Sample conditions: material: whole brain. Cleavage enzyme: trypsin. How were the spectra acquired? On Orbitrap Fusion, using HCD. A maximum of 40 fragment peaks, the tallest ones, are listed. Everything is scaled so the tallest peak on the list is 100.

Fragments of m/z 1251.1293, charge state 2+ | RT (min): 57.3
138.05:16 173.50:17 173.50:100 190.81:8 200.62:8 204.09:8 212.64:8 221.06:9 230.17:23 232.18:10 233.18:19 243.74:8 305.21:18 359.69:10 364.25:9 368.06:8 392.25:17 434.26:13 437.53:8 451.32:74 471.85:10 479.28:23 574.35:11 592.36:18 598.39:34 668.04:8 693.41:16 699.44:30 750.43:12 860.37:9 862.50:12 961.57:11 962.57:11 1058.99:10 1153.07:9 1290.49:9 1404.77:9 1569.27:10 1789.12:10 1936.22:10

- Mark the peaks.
  305.21 [tag ion]; 364.25 [a(1)]; 392.25 [b(1)]; 451.32 [y(1)]; 479.28 [b(2)]; 574.35 [b(3)-H2O]; 592.36 [b(3)]; 598.39 [y(2)]; 693.41 [b(4)]; 699.44 [y(3)]; 750.43 [b(5)]; 862.50 [y(4)]; 961.57 [y(5)]; 962.57 [y(5) iso1]

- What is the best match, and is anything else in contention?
    (+304.21)-SSLTGSETDNEDVYTFK(+304.21) - 99%

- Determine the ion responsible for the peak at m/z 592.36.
  Identity of m/z 592.36: b(3) - the first 3 residues (SSL), charge 1+.